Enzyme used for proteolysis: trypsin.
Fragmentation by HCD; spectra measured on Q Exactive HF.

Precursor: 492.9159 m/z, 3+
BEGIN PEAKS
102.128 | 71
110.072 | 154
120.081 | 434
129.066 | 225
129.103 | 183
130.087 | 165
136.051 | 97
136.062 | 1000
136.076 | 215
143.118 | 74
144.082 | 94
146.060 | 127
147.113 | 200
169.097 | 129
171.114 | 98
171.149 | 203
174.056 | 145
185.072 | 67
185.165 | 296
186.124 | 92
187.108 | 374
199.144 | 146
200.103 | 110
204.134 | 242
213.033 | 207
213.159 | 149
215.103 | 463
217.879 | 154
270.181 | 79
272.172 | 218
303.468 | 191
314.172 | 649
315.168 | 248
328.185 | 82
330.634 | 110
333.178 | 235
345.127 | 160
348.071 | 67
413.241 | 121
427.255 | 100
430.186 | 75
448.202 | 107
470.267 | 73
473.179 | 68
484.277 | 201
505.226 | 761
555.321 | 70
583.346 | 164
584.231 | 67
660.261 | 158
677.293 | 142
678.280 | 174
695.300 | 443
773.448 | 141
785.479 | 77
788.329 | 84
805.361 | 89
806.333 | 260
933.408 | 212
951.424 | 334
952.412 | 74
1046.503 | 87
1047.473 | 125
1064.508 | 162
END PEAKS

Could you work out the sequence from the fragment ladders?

A precursor at m/z 492.9159 with charge 3+ means a neutral mass of 1475.726 Da.

y ions read from the C-terminal end; the starting point is water plus a proton (19.018):
y1 147.113: +128.095 = K
y2 204.134: +57.021 = G
y3 333.178: +129.044 = E
y4 448.202: +115.024 = D
y5 505.226: +57.024 = G
y6 695.300: +190.074 = W(+3.99)
y(n) 951.424: +256.124 = maybe Q + Q
y(n) 1064.508: +113.084 = L/I
Subtracting the last y ion from MH+: 412.23 = unidentified residues

In the b series, reading runs from the N-terminus and begins at a proton (1.007):
b2 215.103: +214.096 = maybe D + V; order not shown
b3 314.172: +99.069 = V
b4 413.241: +99.069 = V
b6 583.346: +170.105 = maybe A + V, or G + L/I; order not shown

Between the cleavages of b 583.346 and y 951.424, by the precursor mass: 57.03 = G
Between the cleavages of b 583.346 and y 695.300, by the precursor mass: 199.09 = maybe A + Q; order not shown

So far the sequence reads <gap 214.096>VVLG<gap 199.09>W(+3.99)GDEGK, with masses in place of the unread parts. L is written for L/I.

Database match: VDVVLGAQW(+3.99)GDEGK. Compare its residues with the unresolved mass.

214.096 = VD (calculated 214.095)
199.09 = AQ (calculated 199.096)
The peptide's calculated mass is 1475.726 Da.

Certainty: 90%
Fragment assignments:
int GA 129.066
y1-H2O 129.103
y1-NH3 130.087
int LG-CO 143.118
y1 147.113
int LG 171.114
int VV-CO 171.149
int VL-CO 185.165
y2-H2O 186.124
a2 187.108
int VV 199.144
int AQ 200.103
y2 204.134
int VL 213.159
b2 215.103
int VLG 270.181
b3 314.172
y3-H2O 315.168
y3 333.178
b4 413.241
int DVVL 427.255
y4 448.202
y5 505.226
b6 583.346
y6-H2O 677.293
y6-NH3 678.280
y6 695.300
y7-NH3 806.333
y9-H2O 933.408
y9 951.424
y10-NH3 1047.473
y10 1064.508